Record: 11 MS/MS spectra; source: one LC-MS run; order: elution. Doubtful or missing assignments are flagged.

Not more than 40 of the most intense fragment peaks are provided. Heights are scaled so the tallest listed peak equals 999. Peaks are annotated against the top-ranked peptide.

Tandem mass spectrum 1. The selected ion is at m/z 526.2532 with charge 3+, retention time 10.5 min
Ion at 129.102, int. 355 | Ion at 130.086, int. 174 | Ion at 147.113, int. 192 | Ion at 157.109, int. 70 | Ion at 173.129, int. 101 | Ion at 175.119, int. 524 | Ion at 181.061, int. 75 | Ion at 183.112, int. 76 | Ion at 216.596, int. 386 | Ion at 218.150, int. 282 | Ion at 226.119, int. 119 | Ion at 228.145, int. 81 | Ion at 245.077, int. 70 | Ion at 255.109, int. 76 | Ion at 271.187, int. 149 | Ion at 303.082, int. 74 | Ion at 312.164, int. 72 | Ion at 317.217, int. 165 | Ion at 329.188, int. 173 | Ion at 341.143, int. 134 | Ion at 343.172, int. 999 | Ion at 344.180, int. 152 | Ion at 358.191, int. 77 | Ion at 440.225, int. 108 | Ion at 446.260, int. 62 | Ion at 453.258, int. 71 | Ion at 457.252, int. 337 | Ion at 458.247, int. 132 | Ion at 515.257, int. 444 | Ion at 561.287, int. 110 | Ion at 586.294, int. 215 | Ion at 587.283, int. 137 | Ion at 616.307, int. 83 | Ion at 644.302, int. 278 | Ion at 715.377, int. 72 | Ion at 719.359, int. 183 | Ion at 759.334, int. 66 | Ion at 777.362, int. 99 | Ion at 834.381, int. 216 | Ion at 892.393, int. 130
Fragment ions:
b(4)+	515.257
y(1)-H2O+	129.102
y(2)+	218.150
b(5)+	644.302
y(8)+	834.381
y(1)+	147.113
y(7)+	719.359
y(1)-NH3+	130.086
y(3)+	317.217
y(5)+	561.287
a(5)+	616.307
y(4)+	446.260
Proposed sequence: RK(+58.01)GDEVDGTDEVAK
Match confidence: 0.60

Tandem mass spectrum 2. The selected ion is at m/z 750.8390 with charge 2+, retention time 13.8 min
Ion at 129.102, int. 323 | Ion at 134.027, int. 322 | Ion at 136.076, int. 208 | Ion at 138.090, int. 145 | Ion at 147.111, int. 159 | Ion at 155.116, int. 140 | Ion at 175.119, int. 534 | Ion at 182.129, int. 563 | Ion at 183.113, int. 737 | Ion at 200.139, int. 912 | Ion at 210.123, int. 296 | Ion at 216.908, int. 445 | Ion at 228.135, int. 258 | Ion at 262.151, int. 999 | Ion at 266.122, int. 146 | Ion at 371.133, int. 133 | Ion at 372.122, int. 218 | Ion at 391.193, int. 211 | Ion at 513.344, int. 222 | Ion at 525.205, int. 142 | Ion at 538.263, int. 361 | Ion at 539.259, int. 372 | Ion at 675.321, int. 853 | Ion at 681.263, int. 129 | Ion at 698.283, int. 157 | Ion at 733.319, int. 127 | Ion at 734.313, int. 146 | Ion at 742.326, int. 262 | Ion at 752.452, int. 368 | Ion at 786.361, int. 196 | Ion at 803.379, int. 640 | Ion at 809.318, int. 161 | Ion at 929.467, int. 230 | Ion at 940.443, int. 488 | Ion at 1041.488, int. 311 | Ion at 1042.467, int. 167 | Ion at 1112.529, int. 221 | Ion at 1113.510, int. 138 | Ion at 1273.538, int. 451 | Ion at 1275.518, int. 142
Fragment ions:
y(2)+	262.151
a(2)+	200.139
y(5)+	675.321
y(6)+	803.379
y(1)+	175.119
y(7)+	940.443
y(10)+	1273.538
y(4)+	538.263
y(8)+	1041.488
b(2)-H2O+	210.123
precursor-NH3++	742.326
b(2)+	228.135
y(9)+	1112.529
b(3)-NH3+	372.122
y(3)+	391.193
y(6)-NH3+	786.361
b(7)-NH3+	809.318
b(6)-NH3+	681.263
Proposed sequence: QVC[+58.0055]ATHQHFESR
Match confidence: 0.90

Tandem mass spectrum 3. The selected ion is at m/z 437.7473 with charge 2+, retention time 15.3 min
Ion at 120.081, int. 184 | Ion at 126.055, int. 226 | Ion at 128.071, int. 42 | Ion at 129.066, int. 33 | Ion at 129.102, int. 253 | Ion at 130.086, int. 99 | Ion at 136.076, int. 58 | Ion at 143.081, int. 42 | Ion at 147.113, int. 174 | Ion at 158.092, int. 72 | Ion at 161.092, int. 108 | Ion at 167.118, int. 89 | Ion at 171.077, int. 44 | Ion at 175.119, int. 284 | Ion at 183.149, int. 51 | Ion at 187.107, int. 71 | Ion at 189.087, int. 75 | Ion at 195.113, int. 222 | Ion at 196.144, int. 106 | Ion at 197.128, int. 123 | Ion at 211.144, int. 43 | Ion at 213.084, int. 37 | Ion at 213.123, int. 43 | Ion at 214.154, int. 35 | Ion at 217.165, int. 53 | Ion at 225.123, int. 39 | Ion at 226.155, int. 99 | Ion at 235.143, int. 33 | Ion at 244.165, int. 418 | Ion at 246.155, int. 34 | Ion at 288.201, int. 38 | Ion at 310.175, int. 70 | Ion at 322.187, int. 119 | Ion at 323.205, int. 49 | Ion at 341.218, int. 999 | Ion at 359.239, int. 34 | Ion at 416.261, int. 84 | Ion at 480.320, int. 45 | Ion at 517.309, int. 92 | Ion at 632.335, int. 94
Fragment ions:
y(1)+	175.119
y(6)+	632.335
y(5)+	517.309
y(4)+	416.261
y(1)-NH3+	158.092
b(2)-NH3+	225.123
a(2)+	214.154
y(3)+	359.239
y(2)+	246.155
Proposed sequence: QLDTGLAR as its M+1 isotope
Match confidence: 0.90

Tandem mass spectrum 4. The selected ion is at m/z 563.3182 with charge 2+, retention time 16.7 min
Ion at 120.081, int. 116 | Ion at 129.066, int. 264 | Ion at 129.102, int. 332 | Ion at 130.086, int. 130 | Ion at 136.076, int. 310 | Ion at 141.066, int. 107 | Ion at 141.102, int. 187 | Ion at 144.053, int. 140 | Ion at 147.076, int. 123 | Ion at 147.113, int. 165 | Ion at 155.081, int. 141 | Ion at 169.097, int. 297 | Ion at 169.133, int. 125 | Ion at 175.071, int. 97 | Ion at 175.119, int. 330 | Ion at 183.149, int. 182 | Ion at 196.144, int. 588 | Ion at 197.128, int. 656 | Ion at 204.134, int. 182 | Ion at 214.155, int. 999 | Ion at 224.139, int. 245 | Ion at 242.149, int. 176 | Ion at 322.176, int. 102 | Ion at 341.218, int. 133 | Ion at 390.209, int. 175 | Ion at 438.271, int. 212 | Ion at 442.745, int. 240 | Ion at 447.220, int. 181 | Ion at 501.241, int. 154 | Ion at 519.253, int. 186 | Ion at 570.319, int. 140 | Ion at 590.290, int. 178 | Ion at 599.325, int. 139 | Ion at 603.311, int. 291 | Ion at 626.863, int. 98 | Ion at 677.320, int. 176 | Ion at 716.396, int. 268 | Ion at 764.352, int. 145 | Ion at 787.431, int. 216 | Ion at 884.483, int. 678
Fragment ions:
a(2)+	214.155
y(8)+	884.483
y(1)-H2O+	129.102
int(PA)	169.097
y(5)+	603.311
y(6)+	716.396
b(2)-H2O+	224.139
y(8)++	442.745
y(7)+	787.431
int(PAIK(+27.99))	438.271
int(PA-CO)	141.102
y(2)+	204.134
y(4)+	447.220
b(2)+	242.149
y(1)+	147.113
int(AIK(+27.99))	341.218
y(1)-NH3+	130.086
b(3)-NH3+	322.176
Proposed sequence: QLPAIK(+27.99)NEGK
Match confidence: 0.90

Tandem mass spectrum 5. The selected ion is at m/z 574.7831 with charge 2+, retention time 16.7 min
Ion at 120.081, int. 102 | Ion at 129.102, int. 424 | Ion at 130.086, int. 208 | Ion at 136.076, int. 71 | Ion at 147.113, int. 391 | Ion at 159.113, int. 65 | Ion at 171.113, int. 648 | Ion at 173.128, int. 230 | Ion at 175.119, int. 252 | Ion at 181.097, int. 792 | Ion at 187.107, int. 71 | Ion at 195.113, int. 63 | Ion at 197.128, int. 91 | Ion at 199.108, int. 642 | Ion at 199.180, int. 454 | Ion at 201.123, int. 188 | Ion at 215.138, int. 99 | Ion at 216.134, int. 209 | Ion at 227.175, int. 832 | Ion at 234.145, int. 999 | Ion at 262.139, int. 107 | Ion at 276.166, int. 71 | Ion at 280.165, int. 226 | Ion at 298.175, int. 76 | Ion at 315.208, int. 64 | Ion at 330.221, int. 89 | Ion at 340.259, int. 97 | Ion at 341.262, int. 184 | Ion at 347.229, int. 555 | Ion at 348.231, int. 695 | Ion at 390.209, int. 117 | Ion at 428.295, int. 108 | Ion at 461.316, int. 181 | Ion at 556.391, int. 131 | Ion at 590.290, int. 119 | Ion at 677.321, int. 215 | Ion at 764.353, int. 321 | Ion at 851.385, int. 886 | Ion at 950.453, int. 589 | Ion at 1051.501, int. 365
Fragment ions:
y(8)+	851.385
b(2)-H2O+	181.097
a(2)+	171.113
b(2)+	199.108
y(9)+	950.453
y(10)+	1051.501
y(7)+	764.353
y(1)+	175.119
int(TV-CO)	173.128
b(3)-H2O+	280.165
y(6)+	677.321
int(TV)	201.123
y(5)+	590.290
y(3)+	390.209
b(3)+	298.175
int(VS)	187.107
y(2)+	276.166
int(VS-CO)	159.113
Proposed sequence: PTVSSSAENTR
Match confidence: 0.99

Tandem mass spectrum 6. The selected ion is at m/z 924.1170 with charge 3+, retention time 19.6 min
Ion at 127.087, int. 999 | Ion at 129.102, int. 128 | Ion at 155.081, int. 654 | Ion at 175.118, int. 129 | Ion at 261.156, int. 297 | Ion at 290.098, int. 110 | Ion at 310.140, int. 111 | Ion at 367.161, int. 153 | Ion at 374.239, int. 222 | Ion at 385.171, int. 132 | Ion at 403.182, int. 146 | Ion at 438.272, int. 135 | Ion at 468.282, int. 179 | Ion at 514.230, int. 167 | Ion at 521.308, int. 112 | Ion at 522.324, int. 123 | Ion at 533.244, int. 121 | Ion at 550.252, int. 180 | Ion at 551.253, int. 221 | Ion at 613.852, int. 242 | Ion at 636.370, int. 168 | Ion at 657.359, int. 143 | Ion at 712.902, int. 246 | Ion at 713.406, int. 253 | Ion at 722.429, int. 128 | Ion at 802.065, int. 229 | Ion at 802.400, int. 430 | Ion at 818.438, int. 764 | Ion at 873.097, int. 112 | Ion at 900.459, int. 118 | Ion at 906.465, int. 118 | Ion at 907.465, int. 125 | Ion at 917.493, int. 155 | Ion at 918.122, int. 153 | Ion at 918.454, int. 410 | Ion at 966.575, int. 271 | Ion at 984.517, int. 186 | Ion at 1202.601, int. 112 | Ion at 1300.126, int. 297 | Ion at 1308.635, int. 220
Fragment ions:
a(2)+	127.087
b(2)+	155.081
precursor-H2O+++ 13C	918.454
y(25)-NH3++	1300.126
y(15)++ 13C	713.406
y(15)++	712.902
y(13)++	613.852
y(25)++	1308.635
y(19)++	984.517
b(5)+	514.230
y(10)+	917.493
precursor-H2O+++	918.122
b(4)+	367.161
y(1)+	175.118
y(10)-NH3+	900.459
y(23)++	1202.601
int(PPD)	310.140
int(SSD)	290.098
Proposed sequence: GPPDFSSDEEREPTPVLGSGASVGR(+14.02)GR
Match confidence: 0.35

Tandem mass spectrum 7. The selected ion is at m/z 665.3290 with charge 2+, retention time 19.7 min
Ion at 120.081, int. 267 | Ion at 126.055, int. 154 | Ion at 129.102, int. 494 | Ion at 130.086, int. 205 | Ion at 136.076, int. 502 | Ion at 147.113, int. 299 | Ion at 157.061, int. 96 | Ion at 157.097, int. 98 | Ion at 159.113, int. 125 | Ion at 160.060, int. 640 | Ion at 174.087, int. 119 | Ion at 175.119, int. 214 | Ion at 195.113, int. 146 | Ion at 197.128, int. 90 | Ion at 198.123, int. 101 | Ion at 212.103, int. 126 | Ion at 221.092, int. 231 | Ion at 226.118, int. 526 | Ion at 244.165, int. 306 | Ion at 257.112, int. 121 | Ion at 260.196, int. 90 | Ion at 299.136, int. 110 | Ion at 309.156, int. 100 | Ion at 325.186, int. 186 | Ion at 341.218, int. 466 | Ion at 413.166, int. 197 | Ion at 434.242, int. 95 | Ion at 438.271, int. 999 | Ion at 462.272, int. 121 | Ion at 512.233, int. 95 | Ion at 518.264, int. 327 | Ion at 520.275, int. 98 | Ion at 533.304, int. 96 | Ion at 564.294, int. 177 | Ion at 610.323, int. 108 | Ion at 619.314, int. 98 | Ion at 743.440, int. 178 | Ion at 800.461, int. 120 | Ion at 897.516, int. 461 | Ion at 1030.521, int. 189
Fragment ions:
y(1)-H2O+	129.102
y(4)+	518.264
y(1)+	147.113
y(1)-NH3+	130.086
y(9)+	1030.521
y(10)++	564.294
a(2)+	174.087
b(3)+	299.136
y(5)+	619.314
y(2)+	260.196
Proposed sequence: NSPPNSLTPC[+58.0055]LK as its M+1 isotope
Match confidence: 0.80

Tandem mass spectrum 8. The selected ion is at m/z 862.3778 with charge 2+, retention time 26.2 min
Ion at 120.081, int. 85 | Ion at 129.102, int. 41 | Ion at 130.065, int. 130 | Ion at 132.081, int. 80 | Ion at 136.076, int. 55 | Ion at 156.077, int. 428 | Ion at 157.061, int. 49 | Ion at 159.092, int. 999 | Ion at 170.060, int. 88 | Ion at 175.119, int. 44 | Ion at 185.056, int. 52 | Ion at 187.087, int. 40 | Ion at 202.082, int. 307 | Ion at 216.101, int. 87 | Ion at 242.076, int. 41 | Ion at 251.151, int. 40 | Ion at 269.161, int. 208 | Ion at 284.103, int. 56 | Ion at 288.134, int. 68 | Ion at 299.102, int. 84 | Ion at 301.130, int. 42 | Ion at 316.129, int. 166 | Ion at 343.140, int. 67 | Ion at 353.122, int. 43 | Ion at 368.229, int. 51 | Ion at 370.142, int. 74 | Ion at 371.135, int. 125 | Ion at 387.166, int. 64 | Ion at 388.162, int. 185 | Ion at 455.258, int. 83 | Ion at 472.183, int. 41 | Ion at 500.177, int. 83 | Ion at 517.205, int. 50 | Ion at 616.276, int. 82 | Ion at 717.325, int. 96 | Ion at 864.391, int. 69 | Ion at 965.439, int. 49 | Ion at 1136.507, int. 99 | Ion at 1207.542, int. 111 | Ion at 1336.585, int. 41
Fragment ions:
imm W	159.092
y(1)+	156.077
b(2)+	202.082
y(2)+	269.161
b(3)+	388.162
int(WE)	316.129
b(3)-NH3+	371.135
y(11)+	1207.542
y(10)+	1136.507
y(6)+	717.325
imm F	120.081
y(4)+	455.258
b(4)-NH3+	500.177
y(5)+	616.276
y(7)+	864.391
int(WE-CO)	288.134
int(WEA)	387.166
b(2)-NH3+	185.056
y(3)+	368.229
b(4)+	517.205
y(8)+	965.439
int(NW)	301.130
y(12)+	1336.585
y(2)-H2O+	251.151
Proposed sequence: SNWEAGNTFTC[+58.0055]SVLH
Match confidence: 0.90

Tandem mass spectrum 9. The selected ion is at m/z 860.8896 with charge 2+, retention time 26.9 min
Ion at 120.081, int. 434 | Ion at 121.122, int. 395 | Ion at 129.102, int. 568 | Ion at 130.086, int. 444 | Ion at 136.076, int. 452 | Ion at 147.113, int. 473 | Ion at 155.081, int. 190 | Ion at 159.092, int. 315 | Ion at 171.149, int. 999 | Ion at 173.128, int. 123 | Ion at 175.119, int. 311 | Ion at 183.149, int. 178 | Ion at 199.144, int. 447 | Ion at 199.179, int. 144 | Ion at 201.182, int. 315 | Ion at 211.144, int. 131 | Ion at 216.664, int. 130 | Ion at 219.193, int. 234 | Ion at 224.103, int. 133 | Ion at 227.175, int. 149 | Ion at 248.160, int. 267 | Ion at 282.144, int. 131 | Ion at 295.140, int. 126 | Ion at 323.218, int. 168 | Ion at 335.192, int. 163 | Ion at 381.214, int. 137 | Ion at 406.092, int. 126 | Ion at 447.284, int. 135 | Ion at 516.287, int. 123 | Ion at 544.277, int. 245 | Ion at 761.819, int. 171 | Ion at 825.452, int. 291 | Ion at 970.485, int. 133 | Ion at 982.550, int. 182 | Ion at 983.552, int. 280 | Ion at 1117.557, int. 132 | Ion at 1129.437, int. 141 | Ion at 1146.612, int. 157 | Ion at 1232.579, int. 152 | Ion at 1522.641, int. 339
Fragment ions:
a(2)+	171.149
y(1)-H2O+	129.102
y(1)+	147.113
b(2)+	199.144
y(1)-NH3+	130.086
imm F	120.081
y(13)+	1522.641
y(2)+	248.160
y(13)++	761.819
y(3)+	335.192
y(11)+	1232.579
b(9)+	1129.437
y(9)+	970.485
y(10)+	1117.557
int(C[+58.0055]ED)	406.092
Proposed sequence: VVC(+58.01)EDFLQDVSASTK and a sodium ion in place of a proton (+21.982 Da), position not fixed by the fragments
Match confidence: 0.40

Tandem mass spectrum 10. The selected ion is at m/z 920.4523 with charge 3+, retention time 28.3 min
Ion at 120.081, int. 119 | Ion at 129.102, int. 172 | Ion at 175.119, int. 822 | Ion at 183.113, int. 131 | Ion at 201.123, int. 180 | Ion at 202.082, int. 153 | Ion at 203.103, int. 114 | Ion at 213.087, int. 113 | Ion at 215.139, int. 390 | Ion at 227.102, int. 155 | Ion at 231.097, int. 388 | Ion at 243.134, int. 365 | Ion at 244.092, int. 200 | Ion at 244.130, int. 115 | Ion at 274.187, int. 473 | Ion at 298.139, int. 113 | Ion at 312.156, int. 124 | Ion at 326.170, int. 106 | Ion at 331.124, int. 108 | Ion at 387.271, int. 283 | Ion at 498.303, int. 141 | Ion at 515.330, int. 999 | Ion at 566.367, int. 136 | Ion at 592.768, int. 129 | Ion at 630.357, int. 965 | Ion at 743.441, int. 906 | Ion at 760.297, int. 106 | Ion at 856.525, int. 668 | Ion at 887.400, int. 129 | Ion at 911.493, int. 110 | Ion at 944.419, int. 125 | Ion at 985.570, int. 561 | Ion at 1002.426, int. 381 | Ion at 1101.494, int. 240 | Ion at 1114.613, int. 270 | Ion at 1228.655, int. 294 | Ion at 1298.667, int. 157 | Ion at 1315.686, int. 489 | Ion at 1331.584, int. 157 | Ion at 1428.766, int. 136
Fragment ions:
y(4)+	515.330
y(5)+	630.357
y(6)+	743.441
y(1)+	175.119
y(7)+	856.525
y(8)+	985.570
y(11)+	1315.686
y(2)+	274.187
a(2)+	215.139
int(TE)	231.097
b(8)+	1002.426
b(2)+	243.134
y(10)+	1228.655
y(3)+	387.271
y(9)+	1114.613
b(9)+	1101.494
int(NE)	244.092
int(VT)	201.123
y(11)-NH3+	1298.667
b(11)+	1331.584
int(SN)	202.082
y(4)-NH3+	498.303
y(12)+	1428.766
int(VT-H2O)	183.113
b(7)+	887.400
b(10)-H2O++	592.768
int(TE-CO)	203.103
int(TE-H2O)	213.087
int(SNE)	331.124
Proposed sequence: LEDK(+58.01)DDLDVTELSNEELLDQLVR
Match confidence: 0.70

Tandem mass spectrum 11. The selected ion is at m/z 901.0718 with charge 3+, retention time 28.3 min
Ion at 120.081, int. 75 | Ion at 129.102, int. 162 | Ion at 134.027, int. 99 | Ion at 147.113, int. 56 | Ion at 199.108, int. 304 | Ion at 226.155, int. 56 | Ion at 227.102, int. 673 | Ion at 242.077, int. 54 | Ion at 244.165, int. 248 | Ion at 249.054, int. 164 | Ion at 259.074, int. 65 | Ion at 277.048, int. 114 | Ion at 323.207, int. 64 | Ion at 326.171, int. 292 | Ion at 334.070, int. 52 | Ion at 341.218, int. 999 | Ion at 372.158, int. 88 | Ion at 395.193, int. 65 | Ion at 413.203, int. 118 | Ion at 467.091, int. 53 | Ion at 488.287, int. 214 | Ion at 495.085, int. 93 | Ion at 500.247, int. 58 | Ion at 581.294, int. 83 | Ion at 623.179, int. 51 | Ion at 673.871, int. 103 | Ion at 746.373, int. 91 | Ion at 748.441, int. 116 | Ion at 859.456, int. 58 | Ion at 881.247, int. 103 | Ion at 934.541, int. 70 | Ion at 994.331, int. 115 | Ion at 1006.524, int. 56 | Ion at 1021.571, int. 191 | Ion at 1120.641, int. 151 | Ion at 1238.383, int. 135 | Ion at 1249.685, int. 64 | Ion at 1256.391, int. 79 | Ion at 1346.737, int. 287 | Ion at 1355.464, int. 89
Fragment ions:
y(3)+	341.218
int(PE)	227.102
int(PE-CO)	199.108
int(VPE)	326.171
y(12)+	1346.737
y(2)+	244.165
y(4)+	488.287
y(9)+	1021.571
a(2)+	249.054
y(1)-H2O+	129.102
y(10)+	1120.641
b(10)-H2O+	1238.383
int(PEVS)	413.203
y(6)+	748.441
b(8)+	994.331
b(2)+	277.048
y(12)++	673.871
b(7)+	881.247
b(4)+	495.085
b(11)+	1355.464
int(PC[+58.0055]I)	372.158
b(10)+	1256.391
imm F	120.081
y(8)+	934.541
int(PC[+58.0055])	259.074
y(3)-H2O+	323.207
y(11)+	1249.685
y(2)-H2O+	226.155
y(1)+	147.113
a(4)+	467.091
b(3)+	334.070
b(5)+	623.179
Proposed sequence: DC[+58.0055]GC[+58.0055]KPC[+58.0055]IC[+58.0055]TVPEVSSVFIFPPK
Match confidence: 0.90

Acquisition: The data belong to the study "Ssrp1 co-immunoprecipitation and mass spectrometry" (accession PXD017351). The sample material stems from Mus musculus. The sample: strain: E14 embryonic stem cells; material: cells; treatment: control: 3HA tag only (empty pCAG-3HA); extract: anti-HA immunoprecipitation. Cleaved with trypsin. Instrument and fragmentation method: Q Exactive, HCD.